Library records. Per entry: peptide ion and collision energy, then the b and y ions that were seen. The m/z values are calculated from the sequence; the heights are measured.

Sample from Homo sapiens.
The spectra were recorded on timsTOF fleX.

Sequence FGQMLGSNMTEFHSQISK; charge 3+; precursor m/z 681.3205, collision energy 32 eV
733.341 / 75 [y(13)++]
789.883 / 43 [y(14)++]
846.447 / 100 [y(7)+]
919.432 / 44 [y(16)++]
947.943 / 98 [y(17)++]
948.424 / 93 [b(17)++]
966.417 / 44 [b(9)+]
975.489 / 82 [y(8)+]
1076.537 / 44 [y(9)+]
1207.578 / 16 [y(10)+]

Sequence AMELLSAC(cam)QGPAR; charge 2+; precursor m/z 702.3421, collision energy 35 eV
688.320 / 15 [y(6)+]
846.389 / 79 [y(8)+]
959.473 / 100 [y(9)+]
1004.454 / 27 [b(9)+]
1061.475 / 13 [b(10)+]
1072.557 / 85 [y(10)+]

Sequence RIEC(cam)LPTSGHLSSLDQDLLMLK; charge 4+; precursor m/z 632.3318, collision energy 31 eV
860.491 / 50 [y(7)+]
870.450 / 69 [b(7)+]
879.459 / 100 [y(16)++]
927.985 / 27 [y(17)++]
955.457 / 73 [b(17)++]
975.518 / 36 [y(8)+]
1011.999 / 90 [b(18)++]

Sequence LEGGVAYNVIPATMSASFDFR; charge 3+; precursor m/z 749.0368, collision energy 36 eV
615.285 / 72 [y(11)++]
742.352 / 15 [y(6)+]
829.384 / 42 [y(7)+]
903.457 / 15 [b(9)+]
960.424 / 78 [y(8)+]
1016.541 / 100 [b(10)+]
1061.472 / 58 [y(9)+]
1132.509 / 39 [y(10)+]
1229.562 / 30 [y(11)+]

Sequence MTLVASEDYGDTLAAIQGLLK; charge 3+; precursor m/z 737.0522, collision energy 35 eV
813.519 / 35 [y(8)+]
847.387 / 31 [b(8)+]
926.603 / 50 [y(9)+]
932.489 / 94 [y(18)++]
989.031 / 37 [y(19)++]
1010.450 / 100 [b(9)+]
1027.651 / 99 [y(10)+]
1067.471 / 72 [b(10)+]
1142.678 / 49 [y(11)+]
1182.498 / 14 [b(11)+]
1199.699 / 14 [y(12)+]

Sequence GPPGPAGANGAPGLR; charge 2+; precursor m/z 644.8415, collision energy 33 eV
776.369 / 23 [b(10)+]
812.437 / 47 [y(9)+]
847.406 / 47 [b(11)+]
980.527 / 100 [y(11)+]
1037.549 / 57 [y(12)+]
1114.564 / 70 [b(14)+]
1134.601 / 28 [y(13)+]

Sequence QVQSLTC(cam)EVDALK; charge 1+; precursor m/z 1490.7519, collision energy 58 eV
935.450 / 82 [y(8)+]
946.430 / 22 [b(8)+]
1045.498 / 100 [b(9)+]
1048.534 / 62 [y(9)+]
1160.525 / 20 [b(10)+]

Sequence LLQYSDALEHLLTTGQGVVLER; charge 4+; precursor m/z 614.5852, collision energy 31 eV
672.404 / 59 [y(6)+]
791.393 / 45 [b(7)+]
828.436 / 46 [b(15)++]
857.484 / 49 [y(8)+]
920.976 / 73 [b(17)++]
958.532 / 55 [y(9)+]
969.518 / 92 [y(18)++]
970.510 / 100 [b(18)++]
1033.520 / 59 [b(9)+]
1051.050 / 93 [y(19)++]
1171.621 / 68 [y(21)++]

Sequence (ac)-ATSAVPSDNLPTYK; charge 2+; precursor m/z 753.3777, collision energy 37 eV
885.395 / 9 [b(9)+]
937.463 / 13 [y(8)+]
998.479 / 10 [b(10)+]
1034.515 / 100 [y(9)+]
1133.584 / 20 [y(10)+]
1291.653 / 4 [y(12)+]

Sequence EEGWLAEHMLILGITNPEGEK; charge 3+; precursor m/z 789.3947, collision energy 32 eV
673.315 / 73 [y(6)+]
887.447 / 58 [y(8)+]
932.995 / 49 [y(17)++]
944.468 / 100 [y(9)+]
952.416 / 38 [b(8)+]
1026.035 / 77 [y(18)++]
1054.546 / 92 [y(19)++]
1057.552 / 30 [y(10)+]
1083.456 / 70 [b(9)+]
1119.067 / 14 [y(20)++]
1196.541 / 69 [b(10)+]

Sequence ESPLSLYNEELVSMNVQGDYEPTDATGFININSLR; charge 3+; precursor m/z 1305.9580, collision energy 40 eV
790.398 / 13 [b(7)+]
904.441 / 53 [b(8)+]
963.466 / 29 [y(17)++]
976.557 / 66 [y(8)+]
991.976 / 30 [y(18)++]
1033.484 / 14 [b(9)+]
1033.579 / 37 [y(9)+]
1056.006 / 37 [y(19)++]
1105.540 / 71 [y(20)++]
1134.627 / 29 [y(10)+]
1162.526 / 50 [b(10)+]
1162.561 / 31 [y(21)++]
1205.664 / 40 [y(11)+]
1320.691 / 100 [y(12)+]

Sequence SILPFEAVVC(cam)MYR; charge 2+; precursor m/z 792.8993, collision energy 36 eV
827.390 / 100 [y(6)+]
857.477 / 12 [b(8)+]
898.427 / 49 [y(7)+]
956.545 / 35 [b(9)+]
1027.470 / 50 [y(8)+]

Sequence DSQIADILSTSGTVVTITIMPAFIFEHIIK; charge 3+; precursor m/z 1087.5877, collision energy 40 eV
780.436 / 13 [y(13)++]
786.451 / 22 [y(6)+]
856.441 / 15 [b(8)+]
887.502 / 37 [y(15)++]
943.473 / 80 [b(9)+]
1044.521 / 60 [b(10)+]
1046.603 / 41 [y(8)+]
1065.605 / 100 [y(19)++]
1109.121 / 40 [y(20)++]
1131.553 / 27 [b(11)+]
1159.645 / 51 [y(21)++]
1203.161 / 11 [y(22)++]

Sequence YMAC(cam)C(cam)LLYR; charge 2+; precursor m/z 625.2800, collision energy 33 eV
799.294 / 9 [b(6)+]
884.412 / 3 [y(6)+]
912.378 / 21 [b(7)+]
955.449 / 100 [y(7)+]
1075.441 / 6 [b(8)+]
1086.489 / 26 [y(8)+]